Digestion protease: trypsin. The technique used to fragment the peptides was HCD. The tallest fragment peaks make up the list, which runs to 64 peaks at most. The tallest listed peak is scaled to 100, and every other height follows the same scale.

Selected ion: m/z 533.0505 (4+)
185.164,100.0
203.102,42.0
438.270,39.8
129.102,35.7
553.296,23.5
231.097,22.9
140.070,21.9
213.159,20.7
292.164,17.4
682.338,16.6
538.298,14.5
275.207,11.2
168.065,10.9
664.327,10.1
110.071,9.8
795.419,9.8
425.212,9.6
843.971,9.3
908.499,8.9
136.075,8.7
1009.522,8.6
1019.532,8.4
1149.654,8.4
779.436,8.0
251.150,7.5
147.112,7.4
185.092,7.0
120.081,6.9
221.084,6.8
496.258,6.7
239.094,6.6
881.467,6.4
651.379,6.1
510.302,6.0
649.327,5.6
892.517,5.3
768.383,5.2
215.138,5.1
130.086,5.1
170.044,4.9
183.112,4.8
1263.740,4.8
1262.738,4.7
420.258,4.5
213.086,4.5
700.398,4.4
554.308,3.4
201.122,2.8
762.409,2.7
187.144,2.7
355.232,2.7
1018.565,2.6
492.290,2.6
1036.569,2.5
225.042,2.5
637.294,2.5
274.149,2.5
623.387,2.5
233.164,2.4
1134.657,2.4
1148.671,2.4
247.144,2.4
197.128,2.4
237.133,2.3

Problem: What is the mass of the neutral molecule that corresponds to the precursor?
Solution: 2128.173 Da, where the mass equals 4 times (m/z − 1.00728).

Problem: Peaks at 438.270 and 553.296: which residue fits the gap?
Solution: A difference of 115.026 is observed; it matches asparagine (N) with deamidation, residue mass 115.027.

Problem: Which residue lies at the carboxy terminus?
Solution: Lysine [K].

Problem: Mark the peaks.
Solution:
147.112	y1
275.207	y2
438.270	y3
553.296	y4
682.338	y5
795.419	y6
908.499	y7
1036.569	y8
1149.654	y9
1262.738	y10
700.398	y11(2+)
843.971	y14(2+)
213.159	b2
129.102	y1-H2O
130.086	y1-NH3
420.258	y3-H2O
664.327	y5-H2O
1019.532	y8-NH3
185.164	a2
183.112	internal TV-H2O
187.144	internal IT-CO
197.128	internal IT-H2O
201.122	internal TV
203.102	internal TE-CO
213.086	internal TE-H2O
215.138	internal IT
231.097	internal TE
237.133	internal VH
251.150	internal HL
292.164	internal YK
355.232	internal LIQ
425.212	internal STVH
492.290	internal HLIQ
110.071	H immonium
136.075	Y immonium
1263.740	y10 13C

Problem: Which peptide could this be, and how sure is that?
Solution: VITESTVHLIQLLEN[Deamidated]YKK [confident]

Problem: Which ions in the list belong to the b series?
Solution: b2.

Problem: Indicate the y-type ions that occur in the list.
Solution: y1, y2, y3, y4, y5, y6, y7, y8, y9, y10, y11 and y14.

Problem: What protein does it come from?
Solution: Tripartite motif-containing protein 16-like protein (TRIM16L, Q309B1), residues 97 to 114 (shared; other genes: 1).

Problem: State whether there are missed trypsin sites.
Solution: Total missed: 1 (after K17).